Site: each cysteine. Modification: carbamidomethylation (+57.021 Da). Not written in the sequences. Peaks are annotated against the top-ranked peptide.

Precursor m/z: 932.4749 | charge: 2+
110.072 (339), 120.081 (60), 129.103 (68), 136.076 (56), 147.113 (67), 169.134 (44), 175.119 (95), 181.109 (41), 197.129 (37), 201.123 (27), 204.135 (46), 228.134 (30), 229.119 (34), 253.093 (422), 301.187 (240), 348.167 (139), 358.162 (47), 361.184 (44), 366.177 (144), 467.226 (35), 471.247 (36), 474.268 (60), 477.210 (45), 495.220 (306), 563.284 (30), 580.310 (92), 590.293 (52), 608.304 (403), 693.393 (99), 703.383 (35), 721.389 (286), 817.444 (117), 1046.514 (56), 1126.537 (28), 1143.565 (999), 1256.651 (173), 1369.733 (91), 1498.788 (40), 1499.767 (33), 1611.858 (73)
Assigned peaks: 110.072 (imm H), 175.119 (y1), 201.123 (int(DL-CO)), 229.119 (int(DL)), 253.093 (b2), 348.167 (b3-H2O), 358.162 (int(DLE)), 361.184 (y3), 366.177 (b3), 467.226 (a4), 471.247 (int(DLEL)), 474.268 (y4), 477.210 (b4-H2O), 495.220 (b4), 563.284 (y11-H2O²⁺), 580.310 (a5), 590.293 (b5-H2O), 608.304 (b5), 693.393 (a6), 703.383 (b6-H2O), 721.389 (b6), 817.444 (y7), 1046.514 (y10), 1126.537 (y11-NH3), 1143.565 (y11), 1256.651 (y12), 1369.733 (y13), 1498.788 (y14), 1611.858 (y15)
Putative peptide: HDLELLPGGDLTEIGER
How sure: 0.99
Modified residues: none | Chemical formula: C80H130N22O29 | Calculated mass: 1862.9374 Da | Precursor mass error: -1.2 ppm | Intensity explained: 86% | Bonds covered: 10 of 16 | Measured neutral mass: 1862.935 Da | Order taken from the database: H1-D2, G8-D10, L11-E13, G15-E16

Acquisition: enzyme=trypsin. Acquired on Q Exactive.